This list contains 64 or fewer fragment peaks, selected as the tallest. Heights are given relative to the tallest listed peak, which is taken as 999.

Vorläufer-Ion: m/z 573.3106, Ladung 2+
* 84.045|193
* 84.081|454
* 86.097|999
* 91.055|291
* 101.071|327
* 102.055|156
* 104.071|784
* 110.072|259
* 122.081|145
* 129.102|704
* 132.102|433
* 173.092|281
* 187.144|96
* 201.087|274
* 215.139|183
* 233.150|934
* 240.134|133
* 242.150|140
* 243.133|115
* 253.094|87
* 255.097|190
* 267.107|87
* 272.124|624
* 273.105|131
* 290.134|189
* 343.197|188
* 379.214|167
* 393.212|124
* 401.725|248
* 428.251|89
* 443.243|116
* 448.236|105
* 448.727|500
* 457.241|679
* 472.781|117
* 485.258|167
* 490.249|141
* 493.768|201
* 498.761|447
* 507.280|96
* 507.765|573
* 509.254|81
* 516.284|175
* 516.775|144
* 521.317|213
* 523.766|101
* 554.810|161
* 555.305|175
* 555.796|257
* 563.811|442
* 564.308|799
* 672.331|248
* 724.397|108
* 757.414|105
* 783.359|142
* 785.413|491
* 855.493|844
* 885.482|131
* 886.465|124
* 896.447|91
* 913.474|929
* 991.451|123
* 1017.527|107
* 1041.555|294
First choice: KEREEIQTL (prob. 99%)
Elemental formula: C48H84N14O18
Monoisotopic mass: 1144.6088 Da
Mass error: -1.9 ppm
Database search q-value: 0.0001
Source protein: Centrosomal P4.1-associated protein (CPAP, Q9HC77)
Protein positions: 991-999
Protein's organism: Homo sapiens
Precursor neutral mass: 1144.607 Da
Residues the ladder does not order: E2-E5
Interpreted peaks:
m/z 132.102: y1
m/z 233.150: y2
m/z 1017.527: y8
m/z 672.331: b5
m/z 785.413: b6
m/z 393.212: b6²⁺
m/z 913.474: b7
m/z 457.241: b7²⁺
m/z 507.765: b8²⁺
m/z 215.139: y2-H2O
m/z 343.197: y3-H2O
m/z 240.134: b2-H2O
m/z 896.447: b7-NH3
m/z 448.236: b7-H2O²⁺
m/z 448.727: b7-NH3²⁺
m/z 498.761: b8-H2O²⁺
m/z 885.482: a7
m/z 564.308: parent-H2O²⁺
m/z 242.150: int. IQ
m/z 243.133: int. EI
m/z 84.045: imm. E-H2O
m/z 84.081: imm. K-NH3
m/z 86.097: imm. L/I
m/z 101.071: imm. Q
m/z 102.055: imm. E

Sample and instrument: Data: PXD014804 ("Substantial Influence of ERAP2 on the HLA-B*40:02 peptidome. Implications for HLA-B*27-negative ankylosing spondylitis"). The sample was prepared from Homo sapiens. Digestion enzyme: none used. Acquired on Q Exactive with HCD.